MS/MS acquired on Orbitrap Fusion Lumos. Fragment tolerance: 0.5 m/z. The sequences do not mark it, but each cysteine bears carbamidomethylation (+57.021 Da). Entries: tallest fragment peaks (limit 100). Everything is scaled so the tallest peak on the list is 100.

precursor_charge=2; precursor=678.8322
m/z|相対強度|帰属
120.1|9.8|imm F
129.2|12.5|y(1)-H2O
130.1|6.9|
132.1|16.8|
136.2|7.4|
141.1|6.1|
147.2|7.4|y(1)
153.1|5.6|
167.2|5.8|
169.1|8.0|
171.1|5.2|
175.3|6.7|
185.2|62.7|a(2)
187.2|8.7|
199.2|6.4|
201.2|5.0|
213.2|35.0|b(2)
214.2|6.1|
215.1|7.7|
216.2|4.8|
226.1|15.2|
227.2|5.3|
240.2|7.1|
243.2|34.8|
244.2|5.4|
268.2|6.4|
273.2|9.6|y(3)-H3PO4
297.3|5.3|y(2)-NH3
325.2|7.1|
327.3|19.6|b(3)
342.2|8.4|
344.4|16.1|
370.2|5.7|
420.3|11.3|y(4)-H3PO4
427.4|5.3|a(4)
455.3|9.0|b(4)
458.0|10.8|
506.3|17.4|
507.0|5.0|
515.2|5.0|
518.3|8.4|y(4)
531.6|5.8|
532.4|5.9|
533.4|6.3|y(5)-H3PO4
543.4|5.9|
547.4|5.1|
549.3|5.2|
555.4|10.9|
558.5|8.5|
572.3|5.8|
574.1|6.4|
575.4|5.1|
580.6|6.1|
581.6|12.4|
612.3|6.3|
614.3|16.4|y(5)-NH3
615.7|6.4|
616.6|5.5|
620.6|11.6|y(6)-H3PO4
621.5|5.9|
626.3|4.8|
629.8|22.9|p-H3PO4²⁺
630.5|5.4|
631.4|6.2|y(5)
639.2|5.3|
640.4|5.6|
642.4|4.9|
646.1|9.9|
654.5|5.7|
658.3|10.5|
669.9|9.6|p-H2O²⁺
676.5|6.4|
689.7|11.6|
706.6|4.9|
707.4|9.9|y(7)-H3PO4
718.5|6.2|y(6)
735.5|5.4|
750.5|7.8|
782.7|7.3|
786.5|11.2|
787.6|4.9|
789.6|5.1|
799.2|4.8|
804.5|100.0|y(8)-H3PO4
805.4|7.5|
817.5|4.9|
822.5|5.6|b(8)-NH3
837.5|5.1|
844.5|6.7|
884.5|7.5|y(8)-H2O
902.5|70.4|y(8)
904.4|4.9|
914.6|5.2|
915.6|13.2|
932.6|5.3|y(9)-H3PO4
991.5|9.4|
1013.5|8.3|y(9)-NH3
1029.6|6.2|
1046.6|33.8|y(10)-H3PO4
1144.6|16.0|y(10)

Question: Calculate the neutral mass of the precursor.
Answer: The value is 1355.650 Da, the product of (m/z − 1.00728) and 2.

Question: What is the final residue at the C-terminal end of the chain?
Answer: The residue is lysine (K).

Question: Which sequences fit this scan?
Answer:
1. IVNQPSSLFGS[Phospho]K (prob. 98%)